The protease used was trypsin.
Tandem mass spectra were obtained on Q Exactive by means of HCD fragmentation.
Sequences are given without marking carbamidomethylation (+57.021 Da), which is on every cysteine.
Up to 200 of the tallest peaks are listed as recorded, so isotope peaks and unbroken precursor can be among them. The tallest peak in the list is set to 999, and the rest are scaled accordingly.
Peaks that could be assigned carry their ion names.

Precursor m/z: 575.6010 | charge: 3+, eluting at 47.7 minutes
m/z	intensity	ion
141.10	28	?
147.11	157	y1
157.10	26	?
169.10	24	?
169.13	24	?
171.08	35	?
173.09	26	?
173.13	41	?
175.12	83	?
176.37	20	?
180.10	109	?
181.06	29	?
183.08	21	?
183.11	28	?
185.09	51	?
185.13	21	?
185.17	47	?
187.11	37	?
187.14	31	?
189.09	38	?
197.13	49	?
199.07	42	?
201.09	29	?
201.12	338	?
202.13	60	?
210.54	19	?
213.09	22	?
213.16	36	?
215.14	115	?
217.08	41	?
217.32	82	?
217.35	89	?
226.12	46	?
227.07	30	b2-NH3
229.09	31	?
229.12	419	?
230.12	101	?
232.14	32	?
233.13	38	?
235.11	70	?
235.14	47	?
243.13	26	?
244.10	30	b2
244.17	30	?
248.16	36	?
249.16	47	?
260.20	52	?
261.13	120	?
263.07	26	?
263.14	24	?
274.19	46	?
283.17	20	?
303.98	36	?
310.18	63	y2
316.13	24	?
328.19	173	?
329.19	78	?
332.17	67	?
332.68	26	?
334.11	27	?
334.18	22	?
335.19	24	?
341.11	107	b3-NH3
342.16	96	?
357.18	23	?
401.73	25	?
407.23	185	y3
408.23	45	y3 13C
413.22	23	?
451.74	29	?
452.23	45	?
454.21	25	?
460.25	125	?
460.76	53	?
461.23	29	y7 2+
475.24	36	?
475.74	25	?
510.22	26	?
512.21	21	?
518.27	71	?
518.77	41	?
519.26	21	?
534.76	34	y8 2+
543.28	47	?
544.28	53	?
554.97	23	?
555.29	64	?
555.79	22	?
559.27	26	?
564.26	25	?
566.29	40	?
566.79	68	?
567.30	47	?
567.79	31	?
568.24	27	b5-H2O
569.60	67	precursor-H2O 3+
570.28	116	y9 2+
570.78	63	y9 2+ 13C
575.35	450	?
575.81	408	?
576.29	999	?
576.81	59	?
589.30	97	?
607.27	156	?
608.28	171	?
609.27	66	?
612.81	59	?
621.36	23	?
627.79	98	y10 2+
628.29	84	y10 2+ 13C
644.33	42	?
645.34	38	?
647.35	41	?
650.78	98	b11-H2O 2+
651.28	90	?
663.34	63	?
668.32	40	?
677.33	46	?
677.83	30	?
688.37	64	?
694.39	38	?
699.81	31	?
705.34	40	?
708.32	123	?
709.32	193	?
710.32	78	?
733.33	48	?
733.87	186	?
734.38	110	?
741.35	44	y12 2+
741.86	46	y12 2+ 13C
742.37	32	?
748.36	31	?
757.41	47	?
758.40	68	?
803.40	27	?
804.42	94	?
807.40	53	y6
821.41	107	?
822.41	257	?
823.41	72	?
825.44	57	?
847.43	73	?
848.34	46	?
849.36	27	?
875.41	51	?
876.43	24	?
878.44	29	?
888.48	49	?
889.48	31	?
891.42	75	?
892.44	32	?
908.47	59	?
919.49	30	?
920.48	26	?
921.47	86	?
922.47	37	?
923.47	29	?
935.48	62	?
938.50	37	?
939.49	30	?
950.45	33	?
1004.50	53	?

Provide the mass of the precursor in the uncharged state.
That works out to 1723.781 Da: (m/z − 1.00728) × 3.

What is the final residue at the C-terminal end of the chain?
Residue: lysine (K).

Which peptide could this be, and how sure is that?
QDNLDAFNERDPYK
P(correct): 99%
Likely also present: DLVLTPEM[+15.9949]SK, charge 2, m/z 574.80; its peaks: b2 229.12, b3 328.19, y6 708.32, y7 821.41, y8 920.48